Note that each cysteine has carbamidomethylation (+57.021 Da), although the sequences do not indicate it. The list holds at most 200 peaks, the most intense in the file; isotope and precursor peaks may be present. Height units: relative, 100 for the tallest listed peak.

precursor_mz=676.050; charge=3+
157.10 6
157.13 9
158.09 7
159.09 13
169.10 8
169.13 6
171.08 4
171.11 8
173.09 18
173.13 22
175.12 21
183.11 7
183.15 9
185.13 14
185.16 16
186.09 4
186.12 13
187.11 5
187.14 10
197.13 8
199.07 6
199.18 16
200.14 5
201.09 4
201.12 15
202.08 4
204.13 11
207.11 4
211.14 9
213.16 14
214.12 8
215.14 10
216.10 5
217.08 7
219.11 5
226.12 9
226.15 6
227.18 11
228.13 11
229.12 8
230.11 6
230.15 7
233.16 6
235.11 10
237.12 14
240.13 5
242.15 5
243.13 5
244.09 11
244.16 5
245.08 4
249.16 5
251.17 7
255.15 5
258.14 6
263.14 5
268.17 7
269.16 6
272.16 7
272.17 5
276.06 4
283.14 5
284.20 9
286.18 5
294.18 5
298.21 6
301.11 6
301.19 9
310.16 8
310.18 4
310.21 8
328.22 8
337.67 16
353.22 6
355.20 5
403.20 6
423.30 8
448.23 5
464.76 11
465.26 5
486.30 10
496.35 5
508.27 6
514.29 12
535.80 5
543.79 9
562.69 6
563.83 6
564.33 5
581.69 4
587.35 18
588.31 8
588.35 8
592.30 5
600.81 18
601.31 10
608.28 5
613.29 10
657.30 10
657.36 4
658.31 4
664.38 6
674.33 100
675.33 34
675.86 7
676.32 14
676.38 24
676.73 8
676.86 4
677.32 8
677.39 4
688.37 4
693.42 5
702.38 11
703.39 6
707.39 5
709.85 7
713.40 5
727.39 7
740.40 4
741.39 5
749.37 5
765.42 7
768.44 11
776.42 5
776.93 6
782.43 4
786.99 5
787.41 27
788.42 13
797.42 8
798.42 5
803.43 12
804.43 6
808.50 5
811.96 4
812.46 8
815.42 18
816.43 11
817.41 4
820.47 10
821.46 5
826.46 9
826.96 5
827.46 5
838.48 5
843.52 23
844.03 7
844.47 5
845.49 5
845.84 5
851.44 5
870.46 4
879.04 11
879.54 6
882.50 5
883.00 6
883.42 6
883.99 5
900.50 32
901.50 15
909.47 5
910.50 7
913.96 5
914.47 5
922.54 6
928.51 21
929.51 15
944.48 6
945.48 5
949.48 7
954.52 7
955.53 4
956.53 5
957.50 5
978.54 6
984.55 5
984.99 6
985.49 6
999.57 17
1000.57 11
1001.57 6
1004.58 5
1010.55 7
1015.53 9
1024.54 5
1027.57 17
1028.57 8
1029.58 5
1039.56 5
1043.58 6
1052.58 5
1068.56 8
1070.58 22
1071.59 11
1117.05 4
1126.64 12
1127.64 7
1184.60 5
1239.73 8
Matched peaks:
y1 +R	175.12
y3 +LC	448.23
y5 +PE	674.33
y5 2+	337.67
y6 +I	787.41
y7 +L	900.50
y8 +V	999.57
b2 +AL	185.13
b8	815.42
b9 +L	928.51
b9 2+	464.76
b10 +V	1027.57
b10 2+	514.29
b11 +V	1126.64
b11 2+	563.83
b12 +L	1239.73
y1-NH3	158.09
y5-NH3	657.30
b8-H2O	797.42
b9-H2O	910.50
b10-NH3	1010.55
a2	157.13
int VLIP	423.30
b9 2+ 13C	465.26
b11 2+ 13C	564.33
y5-NH3 13C	658.31
y5 13C	675.33
y6 13C	788.42
b8-H2O 13C	798.42
b8 13C	816.43
y7 13C	901.50
b9 13C	929.51
y8 13C	1000.57
y8 13C2	1001.57
b10 13C	1028.57
b10 13C2	1029.58
b11 13C	1127.64
What it could be: {"ALKTNASELVVLIPELCR": "highly likely"}
Elemental formula: C89H156N24O27S; Calculated mass: 2025.1292 Da; Explained intensity: 31%; Backbone bonds with an ion: 9 of 17; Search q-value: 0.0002; Protein match: Protein piwi (piwi, Q9VKM1); Species: Drosophila melanogaster; Neutral mass: 2025.128 Da; Order taken from the database: A1-L2, K3-E8, P14-E15, L16-C17

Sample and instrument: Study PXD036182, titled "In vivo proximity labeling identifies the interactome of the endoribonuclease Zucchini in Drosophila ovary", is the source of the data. Derived from Drosophila melanogaster. Conditions of this sample: material: ovary; genotype: transgenic Zucchini-TurboID; treatment: bait: Zucchini-TurboID; extract: streptavidin-enriched biotinylated peptides. Digestion enzyme: trypsin. Tandem mass spectra were obtained on Orbitrap Eclipse by means of HCD fragmentation.